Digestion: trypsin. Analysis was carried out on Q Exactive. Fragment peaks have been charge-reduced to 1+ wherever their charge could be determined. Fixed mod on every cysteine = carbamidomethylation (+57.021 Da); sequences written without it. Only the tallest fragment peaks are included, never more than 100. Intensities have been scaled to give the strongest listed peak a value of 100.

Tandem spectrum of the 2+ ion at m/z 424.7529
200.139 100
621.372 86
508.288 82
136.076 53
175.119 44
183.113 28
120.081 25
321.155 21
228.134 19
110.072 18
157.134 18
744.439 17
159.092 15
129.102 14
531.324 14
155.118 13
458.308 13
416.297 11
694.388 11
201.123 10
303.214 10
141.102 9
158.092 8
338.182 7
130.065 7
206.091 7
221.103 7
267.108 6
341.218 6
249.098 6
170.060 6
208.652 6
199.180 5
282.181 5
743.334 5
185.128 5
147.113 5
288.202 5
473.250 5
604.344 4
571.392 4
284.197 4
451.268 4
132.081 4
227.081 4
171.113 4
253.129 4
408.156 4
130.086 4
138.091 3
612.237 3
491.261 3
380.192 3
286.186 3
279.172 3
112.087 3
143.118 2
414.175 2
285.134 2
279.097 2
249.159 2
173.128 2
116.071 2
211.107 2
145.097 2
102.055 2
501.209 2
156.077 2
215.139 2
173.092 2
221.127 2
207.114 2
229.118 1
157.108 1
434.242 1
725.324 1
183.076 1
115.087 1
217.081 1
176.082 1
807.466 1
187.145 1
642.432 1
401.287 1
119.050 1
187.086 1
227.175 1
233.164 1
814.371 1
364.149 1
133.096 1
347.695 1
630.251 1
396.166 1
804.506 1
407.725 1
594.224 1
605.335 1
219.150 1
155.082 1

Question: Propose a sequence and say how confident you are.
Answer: NLIGIYR
Conf.: almost certain, 98%

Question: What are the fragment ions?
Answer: 175.119 is y1+, 338.182 is y2+, 451.268 is y3+, 508.288 is y4+, 621.372 is y5+, 228.134 is b2+, 341.218 is b3+, 157.108 is y1-H2O+, 158.092 is y1-NH3+, 321.155 is y2-NH3+, 434.242 is y3-NH3+, 491.261 is y4-NH3+, 604.344 is y5-NH3+, 211.107 is b2-NH3+, 200.139 is a2+, 143.118 is internal IG-CO, 171.113 is internal IG, 199.180 is internal LI-CO, 227.175 is internal LI, 284.197 is internal LIG, 112.087 is imm R-NH3, 136.076 is imm Y